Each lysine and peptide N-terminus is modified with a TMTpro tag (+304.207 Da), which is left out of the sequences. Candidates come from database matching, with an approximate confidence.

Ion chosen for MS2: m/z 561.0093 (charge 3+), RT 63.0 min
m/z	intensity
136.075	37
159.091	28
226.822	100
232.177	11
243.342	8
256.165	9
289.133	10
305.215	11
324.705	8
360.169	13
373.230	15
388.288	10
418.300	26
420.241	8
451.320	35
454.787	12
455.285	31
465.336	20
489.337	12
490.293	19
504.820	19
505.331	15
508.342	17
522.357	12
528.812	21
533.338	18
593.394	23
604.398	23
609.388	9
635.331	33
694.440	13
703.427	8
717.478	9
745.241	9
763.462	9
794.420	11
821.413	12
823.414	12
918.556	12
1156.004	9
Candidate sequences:
- ISVISGGPGTGK [secure, 99%]
Chemical formula: C62[13C]14H131N15[15N]4O22 | Mass error: -0.4 ppm | Bond coverage: 8 of 11 | Order not fixed by the main ion series: S5-G7, P8-G9
Fragment assignments: 305.215 (intact tag), 324.705 (y4-H2O++), 373.230 (y5-H2O++), 418.300 (b1), 451.320 (y1), 505.331 (b2), 508.342 (y2), 604.398 (b3), 609.388 (y3), 717.478 (b4), 763.462 (y5), 918.556 (b7)

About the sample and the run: For digestion, trypsin was used. Spectra were acquired on Orbitrap Fusion Lumos.